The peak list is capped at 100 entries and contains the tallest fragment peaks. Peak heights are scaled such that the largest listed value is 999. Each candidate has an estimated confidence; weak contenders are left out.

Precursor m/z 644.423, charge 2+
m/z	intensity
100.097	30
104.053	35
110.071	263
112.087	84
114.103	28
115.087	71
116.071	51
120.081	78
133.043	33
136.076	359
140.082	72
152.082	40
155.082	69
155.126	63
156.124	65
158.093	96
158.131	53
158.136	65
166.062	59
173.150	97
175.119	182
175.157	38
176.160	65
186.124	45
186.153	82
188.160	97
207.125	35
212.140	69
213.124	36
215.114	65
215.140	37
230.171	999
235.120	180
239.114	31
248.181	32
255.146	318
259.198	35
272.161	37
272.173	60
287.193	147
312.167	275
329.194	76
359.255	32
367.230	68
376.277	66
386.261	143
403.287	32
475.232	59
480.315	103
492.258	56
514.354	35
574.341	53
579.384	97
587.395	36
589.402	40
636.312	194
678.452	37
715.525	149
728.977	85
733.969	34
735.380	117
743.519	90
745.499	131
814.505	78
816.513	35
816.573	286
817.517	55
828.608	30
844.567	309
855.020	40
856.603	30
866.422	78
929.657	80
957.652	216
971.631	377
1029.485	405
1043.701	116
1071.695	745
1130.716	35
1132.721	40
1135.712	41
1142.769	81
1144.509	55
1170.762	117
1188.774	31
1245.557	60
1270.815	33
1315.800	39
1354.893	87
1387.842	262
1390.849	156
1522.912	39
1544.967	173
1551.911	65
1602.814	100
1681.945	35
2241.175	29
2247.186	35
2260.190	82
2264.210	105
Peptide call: (+229.16)-GK(+229.16)TVINVV [0.90]
Mods: a TMT 6/10/11-plex tag on the N-terminus and a TMT 6/10/11-plex tag on K2
Monoisotopic mass: 1286.8328 Da
Observed mass: 1286.831 Da
Stretches of unproven order: K2-T3
What each peak is: 287.193 -> b1, 745.499 -> b3, 844.567 -> b4, 957.652 -> b5, 1071.695 -> b6, 1170.762 -> b7, 259.198 -> a1, 816.573 -> a4, 929.657 -> a5, 1043.701 -> a6, 1142.769 -> a7, 230.171 -> whole tag

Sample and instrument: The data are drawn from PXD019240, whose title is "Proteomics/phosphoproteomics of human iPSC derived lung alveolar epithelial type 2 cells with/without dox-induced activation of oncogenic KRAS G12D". Sample origin: Homo sapiens. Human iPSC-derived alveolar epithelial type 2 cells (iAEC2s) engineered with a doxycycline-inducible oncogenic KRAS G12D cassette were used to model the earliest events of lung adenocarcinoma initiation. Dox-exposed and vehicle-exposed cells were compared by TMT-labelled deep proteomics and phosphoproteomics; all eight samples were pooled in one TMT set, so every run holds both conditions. Sample details: strain: iPSC line with NKX2-1 GFP and SFTPC tdTomato reporters; material: iPSC-derived alveolar epithelial type 2 cells; genotype: doxycycline-inducible KRAS G12D in AAVS1; extract: whole proteome; tmt mix: doxycycline vs vehicle. Digestion: trypsin. Acquisition instrument: Q Exactive HF-X. Multiply charged fragments may be listed at their singly charged m/z, since the data were charge-deconvoluted.